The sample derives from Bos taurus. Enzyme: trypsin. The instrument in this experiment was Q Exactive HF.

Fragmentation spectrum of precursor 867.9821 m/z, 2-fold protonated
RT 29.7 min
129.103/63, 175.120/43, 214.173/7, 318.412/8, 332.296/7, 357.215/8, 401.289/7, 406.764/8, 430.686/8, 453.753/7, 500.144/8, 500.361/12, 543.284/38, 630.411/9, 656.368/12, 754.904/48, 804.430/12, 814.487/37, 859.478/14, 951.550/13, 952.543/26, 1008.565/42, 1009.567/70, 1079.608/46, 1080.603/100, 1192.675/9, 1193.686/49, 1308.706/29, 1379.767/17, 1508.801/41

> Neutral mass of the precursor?
In daltons, 1733.950, from (m/z − 1.00728) × 2.

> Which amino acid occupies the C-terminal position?
Arginine [R].

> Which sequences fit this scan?
1) KVEADIAGHGQEVLIR	99%

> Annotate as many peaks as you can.
175.120 -> y1; 401.289 -> y3; 500.361 -> y4; 814.487 -> y7; 951.550 -> y8; 1008.565 -> y9; 1079.608 -> y10; 1192.675 -> y11; 357.215 -> b3; 543.284 -> b5; 656.368 -> b6; 859.478 -> prec-NH3²⁺

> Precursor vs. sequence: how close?
Expected m/z 867.9785; deviation +4.2 ppm.

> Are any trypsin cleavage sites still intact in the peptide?
The sequence shows 1: after K1.

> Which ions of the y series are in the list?
y1, y3, y4, y7, y8, y9, y10 and y11.

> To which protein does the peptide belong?
Myoglobin (MB, P68082, Equus caballus), residues 17 to 32.